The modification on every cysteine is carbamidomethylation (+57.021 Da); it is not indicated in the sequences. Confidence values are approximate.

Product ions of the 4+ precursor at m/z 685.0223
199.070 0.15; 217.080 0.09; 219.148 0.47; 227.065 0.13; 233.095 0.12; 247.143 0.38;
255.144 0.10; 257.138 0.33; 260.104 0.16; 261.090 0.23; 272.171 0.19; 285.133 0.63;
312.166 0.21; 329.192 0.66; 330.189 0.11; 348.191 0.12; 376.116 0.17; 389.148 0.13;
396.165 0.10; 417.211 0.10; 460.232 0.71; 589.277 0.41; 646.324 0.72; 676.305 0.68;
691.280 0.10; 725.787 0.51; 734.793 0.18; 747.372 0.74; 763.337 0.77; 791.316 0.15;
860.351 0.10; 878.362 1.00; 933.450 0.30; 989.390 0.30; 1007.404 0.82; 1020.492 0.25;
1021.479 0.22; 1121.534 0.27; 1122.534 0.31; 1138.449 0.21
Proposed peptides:
1. HFES[Phospho]TGRASAEGASMMEDSSEMGPR	0.45
2. HFESTGRAS[Phospho]AEGASMMEDSSEMGPR	0.40
3. HFESTGRASAEGAS[Phospho]MMEDSSEMGPR	0.10
4. HFEST[Phospho]GRASAEGASMMEDSSEMGPR	0.05
Positional isomers that this scan does not fully resolve.
Measured neutral mass: 2736.060 Da
Peak identities (top candidate): 272.171 (y(2)), 329.192 (y(3)), 460.232 (y(4)), 589.277 (y(5)), 676.305 (y(6)), 763.337 (y(7)), 878.362 (y(8)), 1007.404 (y(9)), 1138.449 (y(10)), 285.133 (b(2)), 691.280 (b(13)++), 734.793 (b(14)++), 255.144 (y(2)-NH3), 312.166 (y(3)-NH3), 860.351 (y(8)-H2O), 989.390 (y(9)-H2O), 396.165 (b(3)-H2O), 725.787 (b(14)-H2O++), 257.138 (a(2)), 199.070 (internal SE-H2O), 217.080 (internal SE), 233.095 (internal ME-CO), 261.090 (internal ME), 376.116 (internal MED), 330.189 (y(3) 13C)

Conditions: The sample was sourced from Xenopus tropicalis. Conditions of this sample: material: embryos; time: stage 24; genotype: control morpholino injected; treatment: control morpholino. What were the spectra measured on? Q Exactive.